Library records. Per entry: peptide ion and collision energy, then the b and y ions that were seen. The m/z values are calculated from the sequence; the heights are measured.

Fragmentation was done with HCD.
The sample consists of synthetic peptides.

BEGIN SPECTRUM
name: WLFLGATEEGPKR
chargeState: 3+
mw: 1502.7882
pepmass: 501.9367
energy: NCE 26
#M/Z,Abund,annotation
175.119,2,y1
229.148,2,y4++
293.669,1,y5++
300.171,20,b2
358.190,1,y6++
400.267,1,y3
408.714,3,y7++
444.233,4,y8++
447.239,6,b3
457.288,4,y4
472.743,31,y9++
529.285,33,y10++
560.323,1,b4
586.331,3,y5
602.820,100,y11++
659.362,21,y12++
715.373,3,y6
816.421,5,y7
887.458,1,y8
944.480,12,y9
1057.564,2,y10
END SPECTRUM

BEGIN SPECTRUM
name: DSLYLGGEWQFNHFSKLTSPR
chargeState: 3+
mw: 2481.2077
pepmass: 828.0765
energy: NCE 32
#M/Z,Abund,annotation
175.119,22,y1
203.066,6,b2
272.172,12,y2
316.150,36,b3
359.204,10,y3
460.251,14,y4
479.214,15,b4
573.336,17,y5
593.820,6,y10++
667.354,8,y11++
731.383,7,y12++
788.462,8,y7
824.423,22,y13++
917.455,30,y15++
935.531,20,y8
945.966,100,y16++
1002.508,52,y17++
1072.590,21,y9
1084.040,28,y18++
1186.633,23,y10
1333.701,13,y11
END SPECTRUM

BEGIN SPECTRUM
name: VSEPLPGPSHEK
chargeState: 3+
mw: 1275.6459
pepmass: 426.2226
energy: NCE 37
#M/Z,Abund,annotation
147.113,12,y1
187.108,16,b2
276.155,8,y2
376.190,32,y7++
413.214,22,y3
500.246,10,y4
597.299,34,y5
654.321,53,y6
751.373,100,y7
END SPECTRUM